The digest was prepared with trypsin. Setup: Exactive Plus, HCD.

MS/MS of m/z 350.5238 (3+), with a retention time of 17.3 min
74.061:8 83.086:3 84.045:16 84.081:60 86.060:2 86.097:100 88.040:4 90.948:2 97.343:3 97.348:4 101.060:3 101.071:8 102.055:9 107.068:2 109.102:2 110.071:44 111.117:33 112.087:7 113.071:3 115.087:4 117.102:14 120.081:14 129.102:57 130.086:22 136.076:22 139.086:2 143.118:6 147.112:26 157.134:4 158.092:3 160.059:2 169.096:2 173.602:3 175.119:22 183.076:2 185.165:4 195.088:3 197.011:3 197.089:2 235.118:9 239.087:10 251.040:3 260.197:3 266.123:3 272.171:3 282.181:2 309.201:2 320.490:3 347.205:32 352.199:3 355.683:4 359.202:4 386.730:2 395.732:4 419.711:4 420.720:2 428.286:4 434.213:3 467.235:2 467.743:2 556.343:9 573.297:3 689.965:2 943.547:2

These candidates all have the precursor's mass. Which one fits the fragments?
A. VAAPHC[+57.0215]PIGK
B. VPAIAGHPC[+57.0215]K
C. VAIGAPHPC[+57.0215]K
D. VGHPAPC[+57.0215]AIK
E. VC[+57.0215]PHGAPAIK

Option E: VC[+57.0215]PHGAPAIK.

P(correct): 99%
Peaks accounted for:
86.097 → L/I immonium
84.081 → K-NH3 immonium
129.102 → y(1)-H2O
110.071 → H immonium
347.205 → y(7) 2+
147.112 → y(1)
130.086 → y(1)-NH3
556.343 → y(6)
74.061 → y(1) 2+
395.732 → y(8) 2+
428.286 → y(4)
266.123 → HGA internal
260.197 → y(2)
467.235 → y(9)-NH3 2+
282.181 → PAI internal